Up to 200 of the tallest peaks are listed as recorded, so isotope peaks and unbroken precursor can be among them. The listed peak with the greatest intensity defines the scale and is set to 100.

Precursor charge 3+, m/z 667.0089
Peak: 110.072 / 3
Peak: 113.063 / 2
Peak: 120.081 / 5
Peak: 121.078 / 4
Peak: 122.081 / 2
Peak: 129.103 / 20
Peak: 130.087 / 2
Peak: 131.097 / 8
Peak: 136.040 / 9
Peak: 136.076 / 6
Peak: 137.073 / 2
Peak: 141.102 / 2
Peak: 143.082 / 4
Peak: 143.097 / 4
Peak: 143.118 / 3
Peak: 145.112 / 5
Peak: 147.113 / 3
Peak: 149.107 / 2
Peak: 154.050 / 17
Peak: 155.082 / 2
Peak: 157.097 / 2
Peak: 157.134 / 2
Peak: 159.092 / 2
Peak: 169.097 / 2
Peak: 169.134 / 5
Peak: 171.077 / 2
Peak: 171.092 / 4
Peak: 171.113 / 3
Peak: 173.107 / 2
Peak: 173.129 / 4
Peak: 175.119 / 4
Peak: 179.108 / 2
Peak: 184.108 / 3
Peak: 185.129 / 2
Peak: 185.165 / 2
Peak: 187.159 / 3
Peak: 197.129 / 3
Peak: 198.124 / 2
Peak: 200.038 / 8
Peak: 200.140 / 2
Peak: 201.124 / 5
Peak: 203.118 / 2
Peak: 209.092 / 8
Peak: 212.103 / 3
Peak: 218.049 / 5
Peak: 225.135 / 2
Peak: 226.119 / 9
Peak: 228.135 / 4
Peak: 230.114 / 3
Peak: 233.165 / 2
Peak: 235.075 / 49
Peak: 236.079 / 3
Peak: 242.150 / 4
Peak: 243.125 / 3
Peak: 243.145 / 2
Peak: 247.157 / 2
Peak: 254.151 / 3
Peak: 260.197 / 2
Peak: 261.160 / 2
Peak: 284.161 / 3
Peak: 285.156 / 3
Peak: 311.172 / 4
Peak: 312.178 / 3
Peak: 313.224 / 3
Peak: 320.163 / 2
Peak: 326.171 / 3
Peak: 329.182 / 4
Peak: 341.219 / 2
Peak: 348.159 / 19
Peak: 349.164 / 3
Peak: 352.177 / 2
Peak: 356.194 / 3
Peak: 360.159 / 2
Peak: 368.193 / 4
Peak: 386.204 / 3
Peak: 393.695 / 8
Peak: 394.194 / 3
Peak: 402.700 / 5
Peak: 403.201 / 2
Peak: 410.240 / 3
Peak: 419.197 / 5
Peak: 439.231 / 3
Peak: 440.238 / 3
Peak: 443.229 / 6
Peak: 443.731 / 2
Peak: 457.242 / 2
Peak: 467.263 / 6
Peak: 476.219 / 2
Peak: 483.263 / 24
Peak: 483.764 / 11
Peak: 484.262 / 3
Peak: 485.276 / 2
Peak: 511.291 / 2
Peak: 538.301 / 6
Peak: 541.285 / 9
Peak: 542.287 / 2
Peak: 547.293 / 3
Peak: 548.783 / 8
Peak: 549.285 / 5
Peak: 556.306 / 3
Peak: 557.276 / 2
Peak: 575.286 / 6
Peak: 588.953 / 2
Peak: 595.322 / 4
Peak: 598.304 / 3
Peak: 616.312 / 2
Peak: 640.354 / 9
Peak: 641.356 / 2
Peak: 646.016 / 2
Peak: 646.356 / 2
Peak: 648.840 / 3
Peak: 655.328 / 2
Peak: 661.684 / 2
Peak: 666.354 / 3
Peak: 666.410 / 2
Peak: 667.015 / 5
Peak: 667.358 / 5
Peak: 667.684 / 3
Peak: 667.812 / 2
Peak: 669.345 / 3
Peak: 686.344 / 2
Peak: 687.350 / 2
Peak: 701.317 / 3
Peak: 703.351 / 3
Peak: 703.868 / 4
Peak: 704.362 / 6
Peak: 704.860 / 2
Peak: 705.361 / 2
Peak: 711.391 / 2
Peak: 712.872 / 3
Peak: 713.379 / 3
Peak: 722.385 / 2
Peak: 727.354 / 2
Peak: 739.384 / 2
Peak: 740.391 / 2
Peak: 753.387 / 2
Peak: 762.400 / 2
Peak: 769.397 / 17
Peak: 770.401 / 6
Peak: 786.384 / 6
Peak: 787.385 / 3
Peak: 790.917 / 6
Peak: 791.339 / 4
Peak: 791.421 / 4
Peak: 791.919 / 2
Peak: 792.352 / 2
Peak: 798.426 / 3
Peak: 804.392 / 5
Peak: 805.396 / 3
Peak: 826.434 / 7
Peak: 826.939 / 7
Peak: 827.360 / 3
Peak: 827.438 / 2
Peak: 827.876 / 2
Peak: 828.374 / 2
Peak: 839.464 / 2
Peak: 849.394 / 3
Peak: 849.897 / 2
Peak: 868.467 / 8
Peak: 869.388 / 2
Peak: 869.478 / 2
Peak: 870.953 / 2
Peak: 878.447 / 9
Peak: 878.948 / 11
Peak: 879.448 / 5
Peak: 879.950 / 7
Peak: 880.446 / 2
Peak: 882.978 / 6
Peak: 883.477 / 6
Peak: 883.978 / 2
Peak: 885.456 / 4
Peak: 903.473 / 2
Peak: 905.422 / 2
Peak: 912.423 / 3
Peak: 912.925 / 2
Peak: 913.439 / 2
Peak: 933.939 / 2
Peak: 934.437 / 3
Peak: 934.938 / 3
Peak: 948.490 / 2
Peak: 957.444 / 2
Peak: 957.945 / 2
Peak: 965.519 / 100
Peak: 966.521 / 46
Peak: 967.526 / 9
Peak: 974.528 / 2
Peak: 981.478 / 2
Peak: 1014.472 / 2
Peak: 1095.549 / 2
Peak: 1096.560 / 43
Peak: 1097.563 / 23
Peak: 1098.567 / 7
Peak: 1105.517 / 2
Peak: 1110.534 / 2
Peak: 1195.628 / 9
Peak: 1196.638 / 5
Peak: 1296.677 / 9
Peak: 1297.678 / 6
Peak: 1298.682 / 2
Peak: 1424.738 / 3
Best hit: SM(+15.99)IAGVQTVMPVEVTQHR [99%]
Molecular formula: C84H143N25O27S2 | Order not fixed by the main ion series: S1-M2, Q16-H17
Explained peaks: [(175.119, "y1"), (440.238, "y3"), (541.285, "y4"), (640.354, "y5"), (769.397, "y6"), (868.467, "y7"), (965.519, "y8"), (483.263, "y8++"), (1096.560, "y9"), (548.783, "y9++"), (1195.628, "y10"), (1296.677, "y11"), (648.840, "y11++"), (1424.738, "y12"), (712.872, "y12++"), (762.400, "y13++"), (790.917, "y14++"), (826.434, "y15++"), (882.978, "y16++"), (235.075, "b2"), (348.159, "b3"), (419.197, "b4"), (476.219, "b5"), (575.286, "b6"), (703.351, "b7"), (804.392, "b8"), (948.490, "y8-NH3"), (703.868, "y12-H2O++"), (704.362, "y12-NH3++"), (171.077, "b2-CH4SO"), (284.161, "b3-CH4SO"), (511.291, "b6-CH4SO"), (557.276, "b6-H2O"), (740.391, "b8-CH4SO"), (786.384, "b8-H2O"), (839.464, "b9-CH4SO"), (885.456, "b9-H2O"), (320.163, "a3"), (547.293, "a6"), (667.015, "precursor+++"), (129.103, "int. GV-CO"), (157.097, "int. GV"), (157.134, "int. IA-CO"), (169.134, "int. PV-CO"), (173.129, "int. TV-CO"), (185.129, "int. IA"), (197.129, "int. PV"), (200.140, "int. VQ-CO"), (201.124, "int. TV"), (212.103, "int. QT-H2O"), (228.135, "int. VQ"), (230.114, "int. QT"), (242.150, "int. IAG"), (285.156, "int. GVQ"), (311.172, "int. VQT-H2O"), (326.171, "int. PVE"), (329.182, "int. VQT"), (341.219, "int. IAGV"), (356.194, "int. AGVQ"), (386.204, "int. GVQT"), (110.072, "imm H"), (236.079, "b2 isotope"), (349.164, "b3 isotope"), (483.764, "y8++ isotope"), (484.262, "y8++ 2nd isotope"), (542.287, "y4 isotope"), (549.285, "y9++ isotope"), (641.356, "y5 isotope"), (667.358, "precursor+++ isotope"), (667.684, "precursor+++ 2nd isotope"), (704.860, "y12-NH3++ isotope"), (705.361, "y12-NH3++ 2nd isotope"), (713.379, "y12++ isotope"), (770.401, "y6 isotope"), (787.385, "b8-H2O isotope"), (791.421, "y14++ isotope"), (791.919, "y14++ 2nd isotope"), (805.396, "b8 isotope"), (826.939, "y15++ isotope"), (827.438, "y15++ 2nd isotope"), (869.478, "y7 isotope"), (883.477, "y16++ isotope"), (883.978, "y16++ 2nd isotope"), (966.521, "y8 isotope"), (967.526, "y8 2nd isotope"), (1097.563, "y9 isotope"), (1098.567, "y9 2nd isotope"), (1196.638, "y10 isotope"), (1297.678, "y11 isotope"), (1298.682, "y11 2nd isotope")]

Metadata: Organism of origin: Arabidopsis thaliana. The sample: material: aerial parts; treatment: wind 4 m/s for 5 min; genotype: MKK1-TurboID transgenic. Acquisition instrument: Orbitrap Fusion Lumos.